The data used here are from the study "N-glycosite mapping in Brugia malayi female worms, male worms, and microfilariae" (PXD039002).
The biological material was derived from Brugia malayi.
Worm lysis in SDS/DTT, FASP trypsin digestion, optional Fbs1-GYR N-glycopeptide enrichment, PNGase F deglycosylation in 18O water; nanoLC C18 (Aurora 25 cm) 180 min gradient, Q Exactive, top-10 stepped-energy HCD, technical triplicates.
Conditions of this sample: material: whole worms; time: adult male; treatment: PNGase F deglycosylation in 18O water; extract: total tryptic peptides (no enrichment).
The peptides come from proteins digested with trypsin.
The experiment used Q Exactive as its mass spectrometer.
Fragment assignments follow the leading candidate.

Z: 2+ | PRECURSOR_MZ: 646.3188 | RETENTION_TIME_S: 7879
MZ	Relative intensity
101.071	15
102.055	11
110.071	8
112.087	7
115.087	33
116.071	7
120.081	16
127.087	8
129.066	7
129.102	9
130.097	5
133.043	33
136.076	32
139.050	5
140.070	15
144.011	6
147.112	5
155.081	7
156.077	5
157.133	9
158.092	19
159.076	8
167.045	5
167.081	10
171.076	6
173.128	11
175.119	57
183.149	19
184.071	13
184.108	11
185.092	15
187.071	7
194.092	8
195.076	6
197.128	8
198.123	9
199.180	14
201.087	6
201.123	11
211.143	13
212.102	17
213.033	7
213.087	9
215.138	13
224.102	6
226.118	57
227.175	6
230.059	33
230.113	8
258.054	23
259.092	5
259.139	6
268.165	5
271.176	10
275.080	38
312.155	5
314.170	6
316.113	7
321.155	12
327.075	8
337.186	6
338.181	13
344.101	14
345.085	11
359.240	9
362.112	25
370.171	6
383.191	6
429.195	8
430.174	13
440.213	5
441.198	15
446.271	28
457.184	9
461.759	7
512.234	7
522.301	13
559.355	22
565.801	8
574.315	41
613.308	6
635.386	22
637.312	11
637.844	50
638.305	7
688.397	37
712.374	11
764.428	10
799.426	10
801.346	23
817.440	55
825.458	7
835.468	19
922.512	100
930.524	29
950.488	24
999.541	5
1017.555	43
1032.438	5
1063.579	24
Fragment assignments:
  175.119 y1 +R
  359.240 y3 +AL
  446.271 y4 +S
  559.355 y5 +I
  688.397 y6 +E
  817.440 y7 +E
  930.524 y8 +L
  1017.555 y9 +S
  275.080 b2 +C(cam)N
  362.112 b3 +S
  158.092 y1-NH3
  271.176 y2-NH3
  799.426 y7-H2O
  999.541 y9-H2O
  258.054 b2-NH3
  344.101 b3-H2O
  345.085 b3-NH3
  457.184 b4-H2O
  133.043 a1
  637.312 prec-H2O 2+
  102.055 immonium E
  112.087 immonium R-NH3
Candidates, best first:
  C(cam)NSLEEISALR, probability 99%
Mods: carbamidomethylation on C1
Chemical formula: C52H90N16O20S
Precursor error: -0.6 ppm
Intensity explained: 33%
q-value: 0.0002
Source protein: BMA-SPC-1 (Bma-spc-1, A0A0H5S2L4)
Position in protein: 2077-2087
Species: Brugia malayi
Residues whose order the peaks leave open: C1-N2, A9-L10
Probable second peptide in the scan: QTLDAEIAIYR, 2+, precursor 646.85. Ions: b2 230.113, y2 338.181, y4 522.301, y5 635.386, y6 764.428, y7 835.468, y8 950.488, y9 1063.579